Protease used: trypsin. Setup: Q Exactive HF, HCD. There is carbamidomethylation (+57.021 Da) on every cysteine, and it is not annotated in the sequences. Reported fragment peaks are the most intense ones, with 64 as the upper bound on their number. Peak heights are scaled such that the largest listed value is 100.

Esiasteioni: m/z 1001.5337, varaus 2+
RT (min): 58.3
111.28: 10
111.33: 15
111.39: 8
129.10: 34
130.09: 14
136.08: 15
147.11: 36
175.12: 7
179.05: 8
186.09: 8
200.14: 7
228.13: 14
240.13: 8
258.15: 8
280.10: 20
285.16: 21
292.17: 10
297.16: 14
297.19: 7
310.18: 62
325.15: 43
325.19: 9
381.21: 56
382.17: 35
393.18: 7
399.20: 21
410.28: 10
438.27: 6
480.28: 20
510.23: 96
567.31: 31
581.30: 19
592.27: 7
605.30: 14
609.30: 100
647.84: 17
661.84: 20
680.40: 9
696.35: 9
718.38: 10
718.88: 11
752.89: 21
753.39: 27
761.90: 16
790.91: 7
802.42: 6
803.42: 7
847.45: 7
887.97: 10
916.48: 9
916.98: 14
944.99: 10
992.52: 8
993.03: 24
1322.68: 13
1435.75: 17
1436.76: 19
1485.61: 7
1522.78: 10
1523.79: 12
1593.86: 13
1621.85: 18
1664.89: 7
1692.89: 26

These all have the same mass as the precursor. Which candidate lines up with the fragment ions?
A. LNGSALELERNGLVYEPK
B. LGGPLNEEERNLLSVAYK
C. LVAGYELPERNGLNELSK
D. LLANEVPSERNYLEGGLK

Chosen: B (LGGPLNEEERNLLSVAYK). b and y ions with a match: 5 for A, 21 for B, 2 for C and 2 for D.

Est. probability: 99%
Annotation: y(1) 147.11; y(2) 310.18; y(3) 381.21; y(4) 480.28; y(5) 567.31; y(6) 680.40; y(15)^2 887.97; y(16)^2 916.48; y(17)^2 944.99; b(3) 228.13; b(4) 325.19; b(5) 438.27; b(11)^2 605.30; b(12) 1322.68; b(12)^2 661.84; b(13) 1435.75; b(13)^2 718.38; b(14) 1522.78; b(14)^2 761.90; b(15) 1621.85; b(16) 1692.89; y(1)-H2O 129.10; y(1)-NH3 130.09; y(2)-H2O 292.17; b(14)-H2O^2 752.89; b(15)-H2O^2 802.42; a(3) 200.14; a(4) 297.19; a(5) 410.28; a(15) 1593.86; a(16) 1664.89; parent-H2O^2 992.52; parent-NH3^2 993.03; internal-SVA-H2O 240.13; internal-SVA 258.15; imm. Y 136.08; b(13)^2+i 718.88; b(14)-H2O^2+i 753.39; y(16)^2+i 916.98; b(13)+i 1436.76; b(14)+i 1523.79